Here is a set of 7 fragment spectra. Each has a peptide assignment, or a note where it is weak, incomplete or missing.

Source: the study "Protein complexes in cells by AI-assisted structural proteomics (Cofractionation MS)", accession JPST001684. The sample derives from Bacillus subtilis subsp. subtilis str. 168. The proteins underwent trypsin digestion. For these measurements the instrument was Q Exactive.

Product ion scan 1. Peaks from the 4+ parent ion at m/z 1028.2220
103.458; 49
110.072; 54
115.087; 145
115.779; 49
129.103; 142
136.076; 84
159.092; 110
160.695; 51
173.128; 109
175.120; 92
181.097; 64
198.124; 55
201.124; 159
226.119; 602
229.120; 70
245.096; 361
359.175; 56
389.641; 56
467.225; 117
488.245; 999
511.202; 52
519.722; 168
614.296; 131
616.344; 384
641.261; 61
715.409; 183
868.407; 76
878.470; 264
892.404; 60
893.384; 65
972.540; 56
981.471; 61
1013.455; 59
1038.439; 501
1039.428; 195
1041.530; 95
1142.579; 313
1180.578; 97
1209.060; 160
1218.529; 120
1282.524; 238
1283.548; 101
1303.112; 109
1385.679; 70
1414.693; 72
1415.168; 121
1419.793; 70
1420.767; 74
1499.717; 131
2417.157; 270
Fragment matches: 110.072 imm H | 136.076 imm Y | 159.092 imm W | 173.128 a2 | 175.120 y1 | 198.124 int. PQ-CO | 201.124 b2 | 226.119 int. PQ | 229.120 int. DL | 245.096 int. M[Oxidation]P | 467.225 b4 | 488.245 y4 | 511.202 b8-NH3++ | 519.722 b8++ | 614.296 b5 | 616.344 y5 | 715.409 y6 | 868.407 y22+++ | 878.470 y7 | 1038.439 b8 | 1041.530 y8 | 1142.579 y9 | 1180.578 y20++ | 1218.529 b10-CH4SO | 1282.524 b10 | 1414.693 y24++ | 1499.717 y12 | 2417.157 y21
Potential peptides:
* SLEHFYNM[Oxidation]PM[Oxidation]PQWGGDLNSLNFDEITYYVKPSER [0.90]

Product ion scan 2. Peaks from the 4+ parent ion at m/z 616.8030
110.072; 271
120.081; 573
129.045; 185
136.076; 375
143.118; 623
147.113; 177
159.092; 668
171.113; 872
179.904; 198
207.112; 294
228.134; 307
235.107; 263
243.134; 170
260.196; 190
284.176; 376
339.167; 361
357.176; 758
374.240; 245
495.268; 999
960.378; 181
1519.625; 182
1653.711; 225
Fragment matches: none
Potential peptides: none found

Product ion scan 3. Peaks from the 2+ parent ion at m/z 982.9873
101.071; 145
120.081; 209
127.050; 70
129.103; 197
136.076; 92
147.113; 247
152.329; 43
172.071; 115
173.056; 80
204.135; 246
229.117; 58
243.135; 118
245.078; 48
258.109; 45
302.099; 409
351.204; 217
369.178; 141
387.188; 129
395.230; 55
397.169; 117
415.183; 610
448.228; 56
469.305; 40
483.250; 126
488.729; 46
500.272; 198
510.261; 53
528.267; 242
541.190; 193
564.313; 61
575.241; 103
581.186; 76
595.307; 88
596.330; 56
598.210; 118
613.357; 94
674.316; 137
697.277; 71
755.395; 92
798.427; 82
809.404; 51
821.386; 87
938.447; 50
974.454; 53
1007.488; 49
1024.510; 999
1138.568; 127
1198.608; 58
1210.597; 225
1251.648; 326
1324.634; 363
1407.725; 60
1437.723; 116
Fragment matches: none
Potential peptides: unknown

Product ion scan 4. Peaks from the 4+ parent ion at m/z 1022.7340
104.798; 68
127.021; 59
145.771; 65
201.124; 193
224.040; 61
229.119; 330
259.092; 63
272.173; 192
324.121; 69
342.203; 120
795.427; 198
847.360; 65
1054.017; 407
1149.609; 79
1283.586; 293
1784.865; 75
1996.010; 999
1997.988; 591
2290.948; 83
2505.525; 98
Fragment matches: 201.124 a2 | 229.119 b2 | 259.092 int. EE | 272.173 y2 | 342.203 b3 | 1054.017 y18-NH3++ | 1996.010 y17
Potential peptides:
* DLISSLMNSESAEEEETVQPEVTYEQPKEPVTPEPR [0.60]

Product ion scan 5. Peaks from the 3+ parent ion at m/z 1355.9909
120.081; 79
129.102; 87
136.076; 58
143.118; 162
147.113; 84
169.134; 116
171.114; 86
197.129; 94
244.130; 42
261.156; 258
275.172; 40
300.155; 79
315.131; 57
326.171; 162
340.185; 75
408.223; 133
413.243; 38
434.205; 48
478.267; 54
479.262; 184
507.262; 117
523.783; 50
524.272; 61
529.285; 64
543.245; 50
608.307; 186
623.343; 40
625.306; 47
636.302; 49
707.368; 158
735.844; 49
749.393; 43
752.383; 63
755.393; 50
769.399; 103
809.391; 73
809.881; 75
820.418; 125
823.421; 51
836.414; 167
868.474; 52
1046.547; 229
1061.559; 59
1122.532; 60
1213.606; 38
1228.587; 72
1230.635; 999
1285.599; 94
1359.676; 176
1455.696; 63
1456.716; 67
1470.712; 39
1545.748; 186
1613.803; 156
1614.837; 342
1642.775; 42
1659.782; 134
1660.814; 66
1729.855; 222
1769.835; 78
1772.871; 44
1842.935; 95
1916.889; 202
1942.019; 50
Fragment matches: 120.081 imm F | 129.102 y1-H2O | 136.076 imm Y | 143.118 a2 | 147.113 y1 | 169.134 int. PV-CO | 171.114 b2 | 197.129 int. PV | 244.130 y2-NH3 | 261.156 y2 | 300.155 b3 | 315.131 int. AEN | 326.171 int. EPV | 340.185 int. LEP | 408.223 y3 | 478.267 b5-H2O | 479.262 y4 | 523.783 y9++ | 524.272 int. PSPIE | 608.307 y5 | 623.343 int. PSPIEV | 707.368 y6 | 836.414 y7 | 1046.547 y9 | 1122.532 b10 | 1213.606 y11-NH3 | 1230.635 y11 | 1285.599 b11 | 1359.676 y12 | 1455.696 b13 | 1470.712 y13-H2O | 1545.748 y14 | 1642.775 y15-NH3 | 1659.782 y15 | 1729.855 b31++ | 1769.835 b16 | 1772.871 y16 | 1916.889 b17
Potential peptides:
* GLEPVEPREDYGIAENFLYTLNGEEPSPIEVEAFNK [0.99]

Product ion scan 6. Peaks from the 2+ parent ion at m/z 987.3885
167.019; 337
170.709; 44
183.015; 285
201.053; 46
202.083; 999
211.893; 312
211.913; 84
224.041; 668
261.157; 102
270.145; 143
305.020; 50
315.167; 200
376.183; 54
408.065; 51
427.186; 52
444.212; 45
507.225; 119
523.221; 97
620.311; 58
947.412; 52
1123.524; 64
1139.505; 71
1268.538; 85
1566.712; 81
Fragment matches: none
Potential peptides: not identified

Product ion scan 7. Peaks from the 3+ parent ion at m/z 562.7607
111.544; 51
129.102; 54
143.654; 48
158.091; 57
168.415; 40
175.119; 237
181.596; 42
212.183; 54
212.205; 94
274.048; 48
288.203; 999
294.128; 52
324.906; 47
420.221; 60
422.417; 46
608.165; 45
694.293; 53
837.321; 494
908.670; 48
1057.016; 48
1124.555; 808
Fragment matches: none
Potential peptides: none found